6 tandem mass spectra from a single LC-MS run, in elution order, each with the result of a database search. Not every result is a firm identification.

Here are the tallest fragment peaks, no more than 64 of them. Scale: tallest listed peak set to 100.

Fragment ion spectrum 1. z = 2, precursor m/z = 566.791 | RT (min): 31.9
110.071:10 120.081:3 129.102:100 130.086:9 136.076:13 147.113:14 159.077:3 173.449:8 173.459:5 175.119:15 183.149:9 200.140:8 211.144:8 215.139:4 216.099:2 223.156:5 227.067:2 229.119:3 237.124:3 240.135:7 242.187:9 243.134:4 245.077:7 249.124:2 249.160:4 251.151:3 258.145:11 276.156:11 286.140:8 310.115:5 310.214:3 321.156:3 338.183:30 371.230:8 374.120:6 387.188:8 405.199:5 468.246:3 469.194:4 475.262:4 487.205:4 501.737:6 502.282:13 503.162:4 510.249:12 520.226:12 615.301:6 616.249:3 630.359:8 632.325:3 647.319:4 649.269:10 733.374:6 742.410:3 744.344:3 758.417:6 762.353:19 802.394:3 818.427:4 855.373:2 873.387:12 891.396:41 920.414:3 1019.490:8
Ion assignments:
  147.113 y1
  276.156 y2
  405.199 y3
  520.226 y4
  649.269 y5
  762.353 y6
  891.396 y7
  1019.490 y8
  510.249 y8^2
  242.187 b2
  371.230 b3
  129.102 y1-H2O
  130.086 y1-NH3
  258.145 y2-H2O
  387.188 y3-H2O
  744.344 y6-H2O
  873.387 y7-H2O
  501.737 y8-NH3^2
  374.120 int(EDE)
  487.205 int(EIED)
  503.162 int(EDEE)
Rank 1: IKEIEDEEK
Probability correct: 0.99
Organism: Fusobacterium nucleatum; Order not shown by the fragments: none

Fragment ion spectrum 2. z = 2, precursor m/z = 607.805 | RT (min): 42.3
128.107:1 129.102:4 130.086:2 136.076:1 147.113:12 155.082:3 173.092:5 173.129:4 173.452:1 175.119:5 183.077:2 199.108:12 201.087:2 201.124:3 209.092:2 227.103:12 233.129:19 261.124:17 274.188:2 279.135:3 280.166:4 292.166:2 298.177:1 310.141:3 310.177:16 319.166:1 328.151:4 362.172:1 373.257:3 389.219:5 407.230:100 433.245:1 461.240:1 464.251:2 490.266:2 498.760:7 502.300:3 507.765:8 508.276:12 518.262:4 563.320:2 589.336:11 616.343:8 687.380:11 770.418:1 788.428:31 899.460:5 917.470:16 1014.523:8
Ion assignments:
  175.119 y1
  274.188 y2
  373.257 y3
  502.300 y4
  616.343 y5
  687.380 y6
  788.428 y7
  917.470 y8
  1014.523 y9
  507.765 y9^2
  201.087 b2
  770.418 y7-H2O
  899.460 y8-H2O
  498.760 y9-H2O^2
  183.077 b2-H2O
  173.092 a2
  310.141 int(PET-H2O)
  328.151 int(PET)
Rank 1: EAPETANEVVR
Probability correct: 0.99
Organism: Fusobacterium nucleatum; Order not shown by the fragments: E1-A2

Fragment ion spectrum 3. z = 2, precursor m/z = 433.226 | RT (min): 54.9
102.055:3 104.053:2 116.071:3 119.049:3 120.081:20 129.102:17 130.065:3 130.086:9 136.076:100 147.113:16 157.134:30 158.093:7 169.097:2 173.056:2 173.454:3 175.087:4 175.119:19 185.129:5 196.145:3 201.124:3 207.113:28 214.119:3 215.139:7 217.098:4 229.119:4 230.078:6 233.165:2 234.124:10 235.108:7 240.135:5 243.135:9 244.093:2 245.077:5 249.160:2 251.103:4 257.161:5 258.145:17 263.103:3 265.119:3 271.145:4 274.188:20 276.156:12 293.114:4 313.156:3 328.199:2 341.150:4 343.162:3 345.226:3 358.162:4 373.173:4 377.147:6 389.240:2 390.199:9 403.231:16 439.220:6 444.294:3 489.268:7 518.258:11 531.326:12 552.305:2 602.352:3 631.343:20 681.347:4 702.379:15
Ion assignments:
  175.119 y1
  274.188 y2
  403.231 y3
  518.258 y4
  631.343 y5
  702.379 y6
  235.108 b2
  158.093 y1-NH3
  257.161 y2-NH3
  217.098 b2-H2O
  207.113 a2
  157.134 int(AL-CO)
  185.129 int(AL)
  201.124 int(LD-CO)
  229.119 int(LD)
  245.077 int(DE)
  358.162 int(LDE)
  102.055 imm E
  136.076 imm Y
Rank 1: YALDEVR
Probability correct: 0.99
Organism: Fusobacterium nucleatum; Order not shown by the fragments: none

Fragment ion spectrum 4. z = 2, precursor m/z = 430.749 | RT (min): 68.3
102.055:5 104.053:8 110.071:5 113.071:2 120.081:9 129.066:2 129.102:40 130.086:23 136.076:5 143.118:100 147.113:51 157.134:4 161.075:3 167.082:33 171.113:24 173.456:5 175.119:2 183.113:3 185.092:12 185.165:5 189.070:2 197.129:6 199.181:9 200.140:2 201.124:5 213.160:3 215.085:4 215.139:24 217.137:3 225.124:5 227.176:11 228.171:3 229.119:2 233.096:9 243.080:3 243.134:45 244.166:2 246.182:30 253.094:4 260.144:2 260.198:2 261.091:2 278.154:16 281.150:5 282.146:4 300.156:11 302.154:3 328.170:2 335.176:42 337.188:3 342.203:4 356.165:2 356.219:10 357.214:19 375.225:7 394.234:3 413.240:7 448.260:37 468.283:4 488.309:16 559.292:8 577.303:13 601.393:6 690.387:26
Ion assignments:
  147.113 y1
  278.154 y2
  335.176 y3
  448.260 y4
  577.303 y5
  690.387 y6
  171.113 b2
  413.240 b4
  129.102 y1-H2O
  130.086 y1-NH3
  260.144 y2-H2O
  559.292 y5-H2O
  337.188 y6-NH3^2
  143.118 a2
  161.075 int(GM-CO)
  185.165 int(VL-CO)
  189.070 int(GM)
  213.160 int(VL)
  215.139 int(LE-CO)
  225.124 int(LE-H2O)
  243.134 int(LE)
  282.146 int(EIG-H2O)
  300.156 int(EIG)
  302.154 int(IGM)
  342.203 int(VLE)
  356.219 int(LEI)
  102.055 imm E
  104.053 imm M
Rank 1: AVLEIGMK
Probability correct: 0.90
Order not shown by the fragments: A1-V2

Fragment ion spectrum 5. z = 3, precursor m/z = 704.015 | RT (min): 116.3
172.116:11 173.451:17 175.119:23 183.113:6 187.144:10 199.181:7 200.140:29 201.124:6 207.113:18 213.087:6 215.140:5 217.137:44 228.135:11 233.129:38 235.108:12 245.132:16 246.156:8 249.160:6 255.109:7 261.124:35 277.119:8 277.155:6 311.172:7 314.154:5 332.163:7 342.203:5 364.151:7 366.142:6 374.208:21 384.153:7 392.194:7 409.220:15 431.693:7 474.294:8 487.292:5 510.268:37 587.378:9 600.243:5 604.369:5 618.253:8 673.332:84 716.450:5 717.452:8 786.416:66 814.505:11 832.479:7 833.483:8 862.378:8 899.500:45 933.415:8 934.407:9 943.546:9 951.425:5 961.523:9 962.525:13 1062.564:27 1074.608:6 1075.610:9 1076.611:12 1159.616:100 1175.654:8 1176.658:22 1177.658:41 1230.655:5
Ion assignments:
  175.119 y1
  246.156 y2
  409.220 y3
  510.268 y4
  673.332 y5
  786.416 y6
  899.500 y7
  1062.564 y8
  1159.616 y9
  1230.655 y10
  245.132 b2
  332.163 b3
  951.425 b9
  392.194 y3-NH3
  314.154 b3-H2O
  862.378 b8-H2O
  933.415 b9-H2O
  934.407 b9-NH3
  217.137 a2
  183.113 int(LS-H2O)
  201.124 int(LS)
  207.113 int(SF-CO)
  233.129 int(PY-CO)
  235.108 int(SF)
  249.160 int(YL-CO)
  261.124 int(PY)
  277.119 int(FE)
  277.155 int(YL)
  364.151 int(SFE)
  374.208 int(PYL)
  487.292 int(PYLL)
Rank 1: MLSFEGNTAPYLLYTYAR
Probability correct: 0.99
Organism: Fusobacterium nucleatum; Order not shown by the fragments: M1-L2, F4-T8
Probably co-isolated: ETSFENIIDLVK [z=2] - y4 474.294, y5 587.378, y7 814.505, y8 943.546

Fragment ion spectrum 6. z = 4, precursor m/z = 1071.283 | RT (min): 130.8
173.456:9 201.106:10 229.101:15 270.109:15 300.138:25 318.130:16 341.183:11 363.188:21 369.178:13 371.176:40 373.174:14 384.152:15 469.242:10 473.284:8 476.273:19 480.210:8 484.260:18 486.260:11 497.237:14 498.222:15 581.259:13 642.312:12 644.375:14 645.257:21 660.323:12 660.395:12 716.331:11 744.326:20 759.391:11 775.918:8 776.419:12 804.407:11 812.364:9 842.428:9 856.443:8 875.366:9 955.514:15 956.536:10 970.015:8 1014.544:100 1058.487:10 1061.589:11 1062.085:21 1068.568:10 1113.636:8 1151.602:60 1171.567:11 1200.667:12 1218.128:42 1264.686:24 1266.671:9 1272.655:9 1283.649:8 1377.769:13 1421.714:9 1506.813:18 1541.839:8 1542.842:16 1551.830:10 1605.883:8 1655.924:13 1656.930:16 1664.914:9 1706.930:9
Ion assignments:
  473.284 y4
  804.407 y7
  1014.544 y9
  1151.602 y10
  1264.686 y11
  1377.769 y12
  1506.813 y13
  1605.883 y14
  1706.930 y15
  970.015 y17^2
  1218.128 y22^2
  1283.649 y23^2
  318.130 b3
  660.323 b7
  759.391 b8
  642.312 b7-H2O
  842.428 b9-H2O
  955.514 b10-H2O
  270.109 int(PDG)
  369.178 int(PDGV)
  384.152 int(PGDN)
  497.237 int(PGDNI)
  498.222 int(PDGVE)
  645.257 int(PDGVEM(ox))
Rank 1: TTDITGAVTLPDGVEM(ox)VMPGDNITMTVELIHPIAMEQGLR
Probability correct: 0.80
Alternative assignments: TTDITGAVTLPDGVEMVM(ox)PGDNITMTVELIHPIAMEQGLR (prob. 0.05)
Organism: Fusobacterium nucleatum

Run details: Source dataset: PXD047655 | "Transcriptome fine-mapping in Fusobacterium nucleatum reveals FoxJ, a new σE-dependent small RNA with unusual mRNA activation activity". Sample from Fusobacterium nucleatum subsp. nucleatum ATCC 23726. Peptides were generated by digestion with trypsin. How were the spectra acquired? On Orbitrap Fusion, using HCD.